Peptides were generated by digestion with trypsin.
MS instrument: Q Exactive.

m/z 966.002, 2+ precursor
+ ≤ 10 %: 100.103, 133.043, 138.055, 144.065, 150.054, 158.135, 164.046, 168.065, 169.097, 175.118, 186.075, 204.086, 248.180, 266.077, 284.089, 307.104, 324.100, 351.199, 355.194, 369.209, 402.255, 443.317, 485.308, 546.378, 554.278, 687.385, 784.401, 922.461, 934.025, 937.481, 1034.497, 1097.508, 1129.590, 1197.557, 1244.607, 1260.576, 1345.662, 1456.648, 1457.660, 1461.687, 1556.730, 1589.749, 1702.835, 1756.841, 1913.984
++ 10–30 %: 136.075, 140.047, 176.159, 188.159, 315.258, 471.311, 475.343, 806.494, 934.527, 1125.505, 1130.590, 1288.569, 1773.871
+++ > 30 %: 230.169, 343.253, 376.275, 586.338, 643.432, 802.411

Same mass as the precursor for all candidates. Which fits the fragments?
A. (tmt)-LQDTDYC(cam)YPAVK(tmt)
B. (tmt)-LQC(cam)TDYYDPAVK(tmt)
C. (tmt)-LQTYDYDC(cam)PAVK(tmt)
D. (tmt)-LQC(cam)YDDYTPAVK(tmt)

(A)
The b and y ion matches total 16 for A, 8 for B, 8 for C and 8 for D.

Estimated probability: 99%
Fragment assignments: 133.043 = immonium C(cam), 136.075 = immonium Y, 169.097 = int. PA, 230.169 = whole tag, 315.258 = a(1), 324.100 = int. YC(cam), 343.253 = b(1), 376.275 = y(1), 443.317 = a(2), 471.311 = b(2), 475.343 = y(2), 546.378 = y(3), 586.338 = b(3), 643.432 = y(4), 687.385 = b(4), 784.401 = b(5)-H2O, 802.411 = b(5), 806.494 = y(5), 1097.508 = a(7), 1125.505 = b(7), 1129.590 = y(7), 1244.607 = y(8), 1260.576 = a(8), 1288.569 = b(8), 1345.662 = y(9), 1456.648 = b(10)